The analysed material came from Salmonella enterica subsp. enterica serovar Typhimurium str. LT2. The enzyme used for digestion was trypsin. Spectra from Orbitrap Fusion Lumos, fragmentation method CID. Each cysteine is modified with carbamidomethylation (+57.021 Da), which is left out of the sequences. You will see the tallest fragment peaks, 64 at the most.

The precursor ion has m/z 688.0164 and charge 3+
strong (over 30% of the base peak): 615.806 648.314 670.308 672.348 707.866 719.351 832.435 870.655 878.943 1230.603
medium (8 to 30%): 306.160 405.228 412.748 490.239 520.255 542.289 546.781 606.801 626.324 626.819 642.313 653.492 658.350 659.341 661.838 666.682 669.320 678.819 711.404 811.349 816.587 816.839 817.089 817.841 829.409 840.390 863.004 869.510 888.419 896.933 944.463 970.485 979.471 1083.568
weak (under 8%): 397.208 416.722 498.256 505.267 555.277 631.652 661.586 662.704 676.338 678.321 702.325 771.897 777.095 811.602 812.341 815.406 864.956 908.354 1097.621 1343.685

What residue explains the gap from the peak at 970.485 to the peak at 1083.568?
It works out to 113.083, which fits leucine or isoleucine (L/I) (residue mass 113.084).

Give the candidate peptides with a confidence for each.
VAVINTNEELM(ox)IAQDVMR [very high]

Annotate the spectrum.
719.351 is y6+, 648.314 is y5+, 832.435 is y7+, 1230.603 is b11+, 520.255 is y4+, 306.160 is y2+, 970.485 is b9+, 490.239 is y8++, 1083.568 is b10+, 979.471 is y8+, 896.933 is y15++, 840.390 is y14++, 546.781 is y9++, 666.682 is p-CH4SO+++, 405.228 is y3+, 888.419 is y15-NH3++, 1343.685 is b12+, 815.406 is y7-NH3+, 416.722 is y7++, 702.325 is y6-NH3+

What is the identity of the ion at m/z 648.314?
The identity of the m/z 648.314 peak is y5+: the last 5 residues (QDVMR), charge 1+.

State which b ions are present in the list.
b9, b10, b11 and b12.

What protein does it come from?
Propionate kinase PduW (pduW, P74879, Salmonella typhimurium), residues 374 to 391 (other genes whose proteins hold it: 4).

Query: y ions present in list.
y2, y3, y4, y5, y6, y7, y8, y9, y14 and y15.